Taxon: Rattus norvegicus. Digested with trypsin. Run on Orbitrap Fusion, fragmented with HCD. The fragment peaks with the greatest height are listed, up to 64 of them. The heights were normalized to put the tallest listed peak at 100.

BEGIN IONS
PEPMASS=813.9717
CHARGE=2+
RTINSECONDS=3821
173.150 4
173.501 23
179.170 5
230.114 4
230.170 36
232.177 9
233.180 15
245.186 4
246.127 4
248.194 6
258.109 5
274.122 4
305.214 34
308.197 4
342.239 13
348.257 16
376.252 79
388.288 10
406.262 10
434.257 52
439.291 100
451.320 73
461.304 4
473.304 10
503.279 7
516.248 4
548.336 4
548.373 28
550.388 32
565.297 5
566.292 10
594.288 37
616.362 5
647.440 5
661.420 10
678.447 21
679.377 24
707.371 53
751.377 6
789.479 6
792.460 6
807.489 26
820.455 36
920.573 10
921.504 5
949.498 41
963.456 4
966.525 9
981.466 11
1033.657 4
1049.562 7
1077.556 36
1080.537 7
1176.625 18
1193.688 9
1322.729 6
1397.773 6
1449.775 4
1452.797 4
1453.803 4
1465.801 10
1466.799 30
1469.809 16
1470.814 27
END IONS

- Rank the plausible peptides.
  [+304.2071]-EC[+57.0215]LLEQVK[+304.2071] (high)

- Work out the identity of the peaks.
  y1+ 451.320 | b3+ 707.371 | b1+ 434.257 | b5+ 949.498 | b2+ 594.288 | b6+ 1077.556 | b4+ 820.455 | tag ion 305.214 | y2+ 550.388 | y4+ 807.489 | a3+ 679.377 | y3+ 678.447 | b7+ 1176.625 | a1+ 406.262 | a2+ 566.292 | y5+ 920.573 | y3-NH3+ 661.420 | y7+ 1193.688 | a6+ 1049.562 | a4+ 792.460 | y4-H2O+ 789.479 | a5+ 921.504 | internal EQ 258.109 | internal EQ-CO 230.114 | internal C[+57.0215]LLE 516.248 | internal C[+57.0215]L 274.122 | internal C[+57.0215]L-CO 246.127 | y6+ 1033.657

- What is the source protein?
  LRR binding FLII interacting protein 1 (Lrrfip1, A0A8I6A6Y5), residues 536 to 543.